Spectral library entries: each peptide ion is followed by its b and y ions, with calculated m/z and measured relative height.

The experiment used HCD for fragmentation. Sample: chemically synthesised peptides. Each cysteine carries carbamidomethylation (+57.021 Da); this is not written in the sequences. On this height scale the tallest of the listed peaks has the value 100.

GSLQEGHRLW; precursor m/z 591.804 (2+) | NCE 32
145.061, 5% b2
205.097, 11% y1
258.145, 9% b3
318.181, 8% y2
334.685, 2% y5 2+
386.203, 6% b4
399.206, 2% y6 2+
433.217, 28% b8 2+
463.236, 12% y7 2+
474.282, 24% y3
489.759, 11% b9 2+
515.246, 3% b5
519.778, 24% y8 2+
563.294, 11% y9 2+
611.341, 27% y4
668.363, 90% y5
709.326, 5% b7
797.405, 100% y6
865.427, 10% b8
925.464, 62% y7
978.512, 3% b9
1038.548, 7% y8

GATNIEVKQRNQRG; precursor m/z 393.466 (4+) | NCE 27
129.066, 23% b2
315.675, 3% y5 2+
329.193, 16% y8 3+
372.207, 5% y9 3+
379.704, 17% y6 2+
409.902, 13% y10 3+
443.752, 26% y7 2+
447.916, 19% y11 3+
481.599, 53% y12 3+
493.286, 40% y8 2+
549.307, 7% b10 2+
557.807, 100% y9 2+
606.328, 4% b11 2+
614.349, 80% y10 2+
671.371, 28% y11 2+

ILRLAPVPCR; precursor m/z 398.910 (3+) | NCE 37
175.119, 31% y1
192.142, 1% b3 2+
216.605, 11% y3 2+
227.175, 2% b2
248.684, 1% b4 2+
284.202, 2% b5 2+
314.665, 1% y5 2+
332.729, 6% b6 2+
335.150, 17% y2
383.277, 23% b3
432.202, 100% y3
484.777, 1% y8 2+
496.361, 12% b4
531.271, 4% y4
541.319, 2% y9 2+
567.398, 65% b5
628.324, 6% y5
664.450, 1% b6
699.361, 1% y6
763.519, 1% b7
812.445, 1% y7

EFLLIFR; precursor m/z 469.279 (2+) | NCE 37
175.119, 100% y1
322.187, 44% y2
435.271, 44% y3
548.355, 55% y4
661.440, 48% y5

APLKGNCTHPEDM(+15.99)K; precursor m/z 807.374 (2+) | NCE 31
169.097, 35% b2
282.181, 25% b3
294.148, 63% y2
409.175, 8% y3
410.276, 24% b4
635.271, 100% y5
660.804, 13% b12 2+
666.787, 28% y11 2+
723.329, 10% y12 2+
734.321, 14% b13 2+
771.856, 34% y13 2+
842.419, 8% b8
979.478, 67% b9
1204.472, 60% y10
1320.600, 35% b12
1332.567, 12% y11
1445.651, 8% y12

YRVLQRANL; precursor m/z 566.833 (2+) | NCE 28
132.102, 7% y1
246.145, 16% y2
320.172, 32% b2
408.746, 47% b6 2+
419.240, 10% b3
444.264, 18% b7 2+
473.283, 12% y4
485.301, 11% y8 2+
501.286, 43% b8 2+
532.324, 22% b4
601.342, 25% y5
660.383, 19% b5
714.426, 44% y6
813.494, 100% y7

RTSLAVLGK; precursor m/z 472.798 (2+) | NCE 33
147.113, 23% y1
204.134, 66% y2
258.156, 1% b2
265.158, 2% b5 2+
314.692, 1% b6 2+
317.218, 27% y3
345.188, 1% b3
371.235, 1% b7 2+
416.287, 3% y4
458.272, 7% b4
487.324, 1% y5
529.309, 58% b5
628.378, 100% b6
687.440, 1% y7
741.462, 42% b7
788.488, 2% y8
798.483, 24% b8

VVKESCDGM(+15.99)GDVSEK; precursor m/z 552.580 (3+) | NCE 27
147.113, 6% y1
199.144, 26% b2
363.187, 11% y3
391.173, 8% y7 2+
409.689, 7% b7 2+
419.684, 10% y8 2+
438.200, 7% b8 2+
462.256, 7% y4
511.718, 5% b9 2+
557.213, 5% y10 2+
597.742, 4% b11 2+
634.304, 56% y6
729.298, 100% y13 2+
778.832, 30% y14 2+
781.340, 9% y7
818.371, 6% b7
838.361, 10% y8
875.393, 9% b8
953.388, 6% y9

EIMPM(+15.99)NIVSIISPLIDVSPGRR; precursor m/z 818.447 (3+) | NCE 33
175.119, 11% y1
243.134, 27% b2
336.201, 7% y6 2+
598.841, 9% y11 2+
655.383, 20% y12 2+
671.395, 19% y6
711.925, 12% y13 2+
755.441, 59% y14 2+
804.975, 100% y15 2+
861.517, 14% y16 2+
918.539, 42% y17 2+
992.056, 15% y18 2+
1040.583, 58% y19 2+

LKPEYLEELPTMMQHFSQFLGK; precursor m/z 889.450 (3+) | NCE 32
147.113, 16% y1
204.134, 62% y2
242.186, 38% b2
317.218, 32% y3
464.287, 22% y4
482.256, 18% y8 2+
592.345, 7% y5
611.805, 5% y10 2+
631.345, 4% b5
677.326, 10% y11 2+
679.377, 31% y6
727.850, 5% y12 2+
776.376, 96% y13 2+
826.446, 39% y7
832.918, 29% y14 2+
852.423, 4% b14 2+
897.439, 12% y15 2+
961.961, 26% y16 2+
963.505, 44% y8
1002.514, 10% b8
1018.503, 12% y17 2+
1091.563, 21% y9
1100.034, 20% y18 2+
1164.556, 6% y19 2+
1175.566, 5% b19 2+
1213.082, 24% y20 2+
1222.604, 23% y10
1353.644, 12% y11
1454.692, 11% y12
1551.745, 100% y13
1664.829, 10% y14
1793.871, 5% y15
1922.914, 5% y16

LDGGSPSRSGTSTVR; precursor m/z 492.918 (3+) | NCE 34
175.119, 10% y1
229.118, 10% b2
524.281, 22% y10 2+
567.797, 6% y11 2+
596.307, 8% y12 2+
624.818, 100% y13 2+
682.332, 89% y14 2+

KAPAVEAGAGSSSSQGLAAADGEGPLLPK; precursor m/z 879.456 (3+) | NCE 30
147.113, 9% y1
200.139, 9% b2
244.166, 100% y2
357.250, 19% y3
467.298, 17% b5
567.386, 8% y5
624.408, 22% y6
664.826, 5% b15 2+
667.377, 9% b7
693.336, 37% b16 2+
724.399, 7% b8
749.878, 12% b17 2+
785.397, 6% b18 2+
795.436, 15% b9
810.472, 30% y8
852.457, 6% b10
925.499, 36% y9
939.489, 7% b11
996.536, 44% y10
1026.521, 9% b12
1067.573, 53% y11
1113.553, 10% b13
1138.610, 48% y12
1200.585, 7% b14
1251.694, 4% y13
1308.716, 9% y14
1328.644, 6% b15
1385.666, 10% b16
1498.750, 6% b17

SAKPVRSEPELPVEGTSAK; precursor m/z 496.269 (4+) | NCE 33
147.113, 14% y1
159.076, 5% b2
218.150, 10% y2
242.150, 2% b5 2+
287.171, 5% b3
305.182, 8% y3
361.193, 2% b10 3+
394.711, 30% y8 2+
406.230, 4% y4
428.238, 14% b8 2+
463.251, 29% y5
464.261, 8% b13 3+
476.764, 7% b9 2+
541.285, 93% b10 2+
592.294, 63% y6
597.828, 100% b11 2+
632.346, 2% y18 3+
646.354, 10% b12 2+
691.362, 23% y7
695.888, 4% b13 2+
788.415, 25% y8
855.468, 10% b8
1081.564, 20% b10
1194.648, 2% b11

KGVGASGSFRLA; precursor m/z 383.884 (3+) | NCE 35
186.124, 4% b2
203.139, 6% y2
253.658, 4% y4 2+
285.192, 11% b3
297.174, 4% y5 2+
322.672, 1% b8 2+
342.214, 59% b4
359.240, 49% y3
413.251, 57% b5
474.257, 3% b10 2+
500.283, 9% b6
506.309, 100% y4
557.304, 13% b7
593.341, 60% y5
644.336, 3% b8
650.362, 53% y6
737.394, 9% y7
791.405, 1% b9